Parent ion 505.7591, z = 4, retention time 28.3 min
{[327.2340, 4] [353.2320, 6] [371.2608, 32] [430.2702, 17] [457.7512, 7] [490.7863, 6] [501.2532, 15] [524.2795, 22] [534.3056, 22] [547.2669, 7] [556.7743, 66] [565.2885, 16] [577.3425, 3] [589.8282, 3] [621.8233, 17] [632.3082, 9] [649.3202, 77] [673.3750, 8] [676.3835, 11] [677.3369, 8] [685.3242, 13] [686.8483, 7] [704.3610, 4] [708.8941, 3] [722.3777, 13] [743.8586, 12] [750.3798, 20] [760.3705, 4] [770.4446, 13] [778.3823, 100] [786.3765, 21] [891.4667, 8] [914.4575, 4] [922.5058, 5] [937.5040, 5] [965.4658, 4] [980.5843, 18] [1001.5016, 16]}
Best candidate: RLTYDEIQSKTYM[+15.9949]EVK
Reliability: secure
Elemental formula: C88H142N22O30S
Mass error: +4.4 ppm
Cleavages seen: 8 of 15
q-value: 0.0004
Observed mass: 2019.007 Da
Peak assignments: [(685.32, "y5"), (786.38, "y6"), (914.46, "y7"), (1001.50, "y8"), (501.25, "y8^2+"), (565.29, "y9^2+"), (621.82, "y10^2+"), (743.86, "y12^2+"), (534.31, "b4"), (649.32, "b5"), (778.38, "b6"), (891.47, "b7"), (722.38, "y6-64"), (937.50, "y8-64"), (556.77, "y9-17^2+"), (589.83, "y10-64^2+"), (677.34, "y11-18^2+"), (353.23, "b3-18"), (632.31, "b5-17"), (760.37, "b6-18"), (750.38, "a6")]

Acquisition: The specimen is from Arabidopsis thaliana. The sample: strain: Col-0; time: 2.5 weeks growth; medium: soil, 16 hour photoperiod. Digestion protease: trypsin. Analysis was carried out on Q Exactive.